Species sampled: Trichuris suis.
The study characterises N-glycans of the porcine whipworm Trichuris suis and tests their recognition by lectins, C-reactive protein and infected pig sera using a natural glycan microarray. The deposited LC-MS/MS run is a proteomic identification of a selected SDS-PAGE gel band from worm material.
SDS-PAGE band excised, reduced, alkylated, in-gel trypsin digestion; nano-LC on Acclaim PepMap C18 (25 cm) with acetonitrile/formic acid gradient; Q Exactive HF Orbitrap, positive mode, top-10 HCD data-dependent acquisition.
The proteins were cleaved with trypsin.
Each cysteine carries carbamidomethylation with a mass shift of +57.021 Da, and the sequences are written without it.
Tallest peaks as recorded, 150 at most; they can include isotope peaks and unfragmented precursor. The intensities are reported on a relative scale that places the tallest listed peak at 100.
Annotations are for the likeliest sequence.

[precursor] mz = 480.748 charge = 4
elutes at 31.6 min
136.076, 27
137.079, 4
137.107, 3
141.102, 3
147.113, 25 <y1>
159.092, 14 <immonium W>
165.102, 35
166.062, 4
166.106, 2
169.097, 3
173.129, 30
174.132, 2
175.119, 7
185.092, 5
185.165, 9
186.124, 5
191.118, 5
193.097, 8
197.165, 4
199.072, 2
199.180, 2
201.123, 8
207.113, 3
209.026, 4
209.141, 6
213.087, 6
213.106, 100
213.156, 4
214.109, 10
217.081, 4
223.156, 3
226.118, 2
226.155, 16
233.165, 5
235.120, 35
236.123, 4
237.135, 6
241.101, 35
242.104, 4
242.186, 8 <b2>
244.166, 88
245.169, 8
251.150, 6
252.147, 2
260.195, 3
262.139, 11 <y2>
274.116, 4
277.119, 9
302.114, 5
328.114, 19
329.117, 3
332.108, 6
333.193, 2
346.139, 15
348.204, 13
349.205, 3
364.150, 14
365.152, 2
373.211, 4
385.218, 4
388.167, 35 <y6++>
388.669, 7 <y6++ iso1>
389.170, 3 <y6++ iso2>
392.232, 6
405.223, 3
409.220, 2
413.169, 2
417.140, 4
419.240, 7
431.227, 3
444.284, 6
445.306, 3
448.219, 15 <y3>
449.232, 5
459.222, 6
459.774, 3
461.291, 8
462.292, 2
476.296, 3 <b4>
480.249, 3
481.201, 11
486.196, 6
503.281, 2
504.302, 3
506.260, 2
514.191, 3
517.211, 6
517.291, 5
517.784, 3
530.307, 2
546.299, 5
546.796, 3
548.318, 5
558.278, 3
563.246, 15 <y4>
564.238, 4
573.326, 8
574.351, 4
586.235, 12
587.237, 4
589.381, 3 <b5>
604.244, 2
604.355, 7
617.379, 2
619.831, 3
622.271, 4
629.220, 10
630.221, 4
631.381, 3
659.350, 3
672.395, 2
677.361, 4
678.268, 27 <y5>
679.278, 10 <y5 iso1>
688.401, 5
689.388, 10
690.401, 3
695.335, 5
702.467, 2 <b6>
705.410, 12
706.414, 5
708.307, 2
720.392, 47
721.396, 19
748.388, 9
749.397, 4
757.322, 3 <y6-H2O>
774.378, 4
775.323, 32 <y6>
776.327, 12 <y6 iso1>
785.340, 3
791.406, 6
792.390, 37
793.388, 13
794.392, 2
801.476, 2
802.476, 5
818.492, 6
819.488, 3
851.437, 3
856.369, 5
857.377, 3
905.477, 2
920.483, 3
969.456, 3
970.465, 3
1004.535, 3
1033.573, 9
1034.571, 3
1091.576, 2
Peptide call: LKPHLLSQDLPDDWDK
Est. probability: 0.90
PTMs: none; Chemical formula: C87H134N22O27; Calculated mass: 1918.9789 Da; Intensity explained: 17%; Bonds covered: 10 of 15; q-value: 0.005; Source protein: Protein disulfide-isomerase (M513_06612, A0A085N2H7); Location: 347-362; Organism: Trichuris suis; Measured neutral mass: 1918.963 Da; Residues whose order the peaks leave open: L1-K2, P3-H4, S7-L10